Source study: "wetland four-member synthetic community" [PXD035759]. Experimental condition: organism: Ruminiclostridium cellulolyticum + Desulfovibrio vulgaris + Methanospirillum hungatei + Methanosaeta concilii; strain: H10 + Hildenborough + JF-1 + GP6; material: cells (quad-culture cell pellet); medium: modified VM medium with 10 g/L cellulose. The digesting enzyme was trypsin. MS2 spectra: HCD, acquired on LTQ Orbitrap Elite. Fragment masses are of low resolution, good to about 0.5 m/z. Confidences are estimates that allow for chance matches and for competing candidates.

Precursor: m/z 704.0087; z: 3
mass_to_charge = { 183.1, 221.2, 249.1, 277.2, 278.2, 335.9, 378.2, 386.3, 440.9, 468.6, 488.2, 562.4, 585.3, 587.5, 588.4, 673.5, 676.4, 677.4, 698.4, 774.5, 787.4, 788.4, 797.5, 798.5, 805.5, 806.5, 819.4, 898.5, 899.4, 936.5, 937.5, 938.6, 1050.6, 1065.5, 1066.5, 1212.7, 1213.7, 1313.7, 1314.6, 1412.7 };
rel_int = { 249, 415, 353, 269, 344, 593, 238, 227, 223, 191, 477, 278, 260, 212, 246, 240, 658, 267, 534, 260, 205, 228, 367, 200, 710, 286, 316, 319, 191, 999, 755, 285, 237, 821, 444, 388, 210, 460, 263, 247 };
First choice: MNKNPIVTFEMENGNIMK (confidence 99%)
Mods: none; Error: -0.7 ppm; Matched intensity: 70%; Protein's organism: Ruminiclostridium cellulolyticum; Measured neutral mass: 2109.004 Da
Ions assigned:
278.2,y2
562.4,y5
676.4,y6
805.5,y7
936.5,y8
1065.5,y9
1212.7,y10
1313.7,y11
1412.7,y12
488.2,b4
585.3,b5
698.4,b6
797.5,b7
898.5,b8
787.4,y7-H2O
788.4,y7-NH3
440.9,b8-H2O++
677.4,y6 isotope
798.5,b7 isotope
806.5,y7 isotope
899.4,b8 isotope
937.5,y8 isotope
1066.5,y9 isotope
1213.7,y10 isotope
1314.6,y11 isotope